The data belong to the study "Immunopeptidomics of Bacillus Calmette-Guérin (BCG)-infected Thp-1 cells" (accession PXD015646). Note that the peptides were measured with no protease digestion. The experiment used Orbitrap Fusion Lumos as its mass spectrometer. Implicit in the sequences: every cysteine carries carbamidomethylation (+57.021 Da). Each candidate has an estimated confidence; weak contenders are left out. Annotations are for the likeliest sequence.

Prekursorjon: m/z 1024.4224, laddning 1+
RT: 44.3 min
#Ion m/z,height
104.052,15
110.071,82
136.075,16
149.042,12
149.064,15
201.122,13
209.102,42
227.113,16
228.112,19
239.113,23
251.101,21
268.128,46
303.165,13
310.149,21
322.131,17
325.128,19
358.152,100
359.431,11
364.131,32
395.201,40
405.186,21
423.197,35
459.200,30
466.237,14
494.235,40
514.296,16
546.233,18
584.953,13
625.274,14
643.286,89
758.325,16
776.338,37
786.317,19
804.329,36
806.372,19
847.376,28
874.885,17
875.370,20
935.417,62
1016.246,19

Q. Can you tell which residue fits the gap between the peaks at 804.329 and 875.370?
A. Observed difference: 71.041. Matching residue: alanine (A). Residue mass: 71.037.

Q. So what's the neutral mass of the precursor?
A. Neutral mass = 1 × (m/z − 1.00728) = 1023.415 Da.

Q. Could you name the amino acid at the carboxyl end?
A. Methionine, symbol M.

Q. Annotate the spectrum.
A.
* 358.15 = y3 +HAM
* 459.20 = y4 +T
* 546.23 = y5 +S
* 643.29 = y6 +P
* 251.10 = b2 +YS
* 804.33 = b7
* 875.37 = b8 +A
* 625.27 = y6-H2O
* 786.32 = b7-H2O
* 776.34 = a7
* 847.38 = a8
* 209.10 = int HA
* 239.11 = int TH
* 310.15 = int THA
* 423.20 = int PSTH
* 494.24 = int PSTHA
* 104.05 = M immonium
* 110.07 = H immonium
* 136.08 = Y immonium

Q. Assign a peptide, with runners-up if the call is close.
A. YSMPSTHAM
Confidence in the match: very strong, 99%